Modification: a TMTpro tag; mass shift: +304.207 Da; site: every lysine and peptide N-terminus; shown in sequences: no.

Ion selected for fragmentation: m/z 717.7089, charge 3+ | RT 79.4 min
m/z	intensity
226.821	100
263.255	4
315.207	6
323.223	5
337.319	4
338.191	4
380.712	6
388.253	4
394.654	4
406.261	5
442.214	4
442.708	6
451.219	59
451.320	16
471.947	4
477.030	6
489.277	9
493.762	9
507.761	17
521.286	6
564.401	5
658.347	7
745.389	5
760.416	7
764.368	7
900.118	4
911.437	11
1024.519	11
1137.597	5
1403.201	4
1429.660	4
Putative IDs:
* TDHQDLIIFENAAFGR - very high
Chemical formula: C90[13C]7H148N24[15N]2O29
Calculated mass: 2150.1081 Da
Cleavages seen: 8 of 15
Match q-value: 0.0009
Labelled peaks: 406.261 is b1, 442.214 is b5-18^2, 442.708 is b5-17^2, 451.219 is b5^2, 507.761 is b6^2, 521.286 is b2, 658.347 is b3, 764.368 is y7, 911.437 is y8, 1024.519 is y9, 1137.597 is y10

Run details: Enzyme used for proteolysis: trypsin. Instrument: Orbitrap Fusion Lumos.